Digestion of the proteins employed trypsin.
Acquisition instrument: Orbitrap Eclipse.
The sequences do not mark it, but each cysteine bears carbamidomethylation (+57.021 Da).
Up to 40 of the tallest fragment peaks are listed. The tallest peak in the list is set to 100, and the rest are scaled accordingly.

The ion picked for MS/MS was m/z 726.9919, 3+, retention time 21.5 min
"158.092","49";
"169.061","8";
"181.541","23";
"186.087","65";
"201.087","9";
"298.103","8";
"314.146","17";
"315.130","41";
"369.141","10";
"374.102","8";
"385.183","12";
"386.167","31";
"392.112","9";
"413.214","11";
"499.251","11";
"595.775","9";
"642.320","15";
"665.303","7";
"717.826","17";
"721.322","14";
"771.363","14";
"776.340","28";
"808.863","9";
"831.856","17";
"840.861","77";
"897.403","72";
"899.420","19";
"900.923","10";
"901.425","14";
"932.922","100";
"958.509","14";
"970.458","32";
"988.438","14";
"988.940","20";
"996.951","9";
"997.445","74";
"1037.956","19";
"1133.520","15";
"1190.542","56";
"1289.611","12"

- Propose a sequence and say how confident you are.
  NAQ[Deamidated]AIEDM[Oxidation]VGYAQETQHEK
Probability: 98%

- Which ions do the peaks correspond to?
  932.922 = y16²⁺; 840.861 = y14²⁺; 997.445 = y17²⁺; 897.403 = y15²⁺; 186.087 = b2; 1190.542 = y10; 158.092 = a2; 315.130 = b3; 970.458 = y8; 386.167 = b4; 776.340 = y13²⁺; 988.940 = y17-H2O²⁺ isotope; 899.420 = y7; 831.856 = y14-H2O²⁺; 642.320 = y5; 1133.520 = y9; 771.363 = y6; 901.425 = y16-CH4SO²⁺ isotope; 721.322 = parent-NH3³⁺; 988.438 = y17-H2O²⁺; 1289.611 = y11; 413.214 = y3; 499.251 = b5; 900.923 = y16-CH4SO²⁺; 369.141 = b4-NH3; 595.775 = y10²⁺; 808.863 = y14-CH4SO²⁺; 201.087 = int(AQ[Deamidated]); 392.112 = int(EDM[Oxidation]); 298.103 = b3-NH3; 169.061 = b2-NH3; 374.102 = int(EDM[Oxidation]-H2O); 665.303 = y17³⁺